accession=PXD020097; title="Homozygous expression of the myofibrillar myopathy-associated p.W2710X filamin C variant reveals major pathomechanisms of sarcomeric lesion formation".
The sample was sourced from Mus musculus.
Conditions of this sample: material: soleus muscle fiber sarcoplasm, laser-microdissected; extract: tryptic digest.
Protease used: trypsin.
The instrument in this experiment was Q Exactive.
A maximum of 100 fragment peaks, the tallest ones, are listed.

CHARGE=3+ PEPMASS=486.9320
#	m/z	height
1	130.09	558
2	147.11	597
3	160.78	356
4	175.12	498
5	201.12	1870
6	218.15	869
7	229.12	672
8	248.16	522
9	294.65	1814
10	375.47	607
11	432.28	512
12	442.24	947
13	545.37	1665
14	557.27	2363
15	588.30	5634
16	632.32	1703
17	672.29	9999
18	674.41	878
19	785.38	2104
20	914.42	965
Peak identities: y1 +K 147.11, y2 +A 218.15, y4 +TL 432.28, y5 +L 545.37, y6 +E 674.41, b3 +(cam)-RDI 442.24, b4 +D 557.27, b5 +D 672.29, b6 +L 785.38, b7 +E 914.42, y1-NH3 130.09, y2-NH3 201.12, DI internal 229.12
Peptide: (cam)-RDIDDLELTLAK, 65%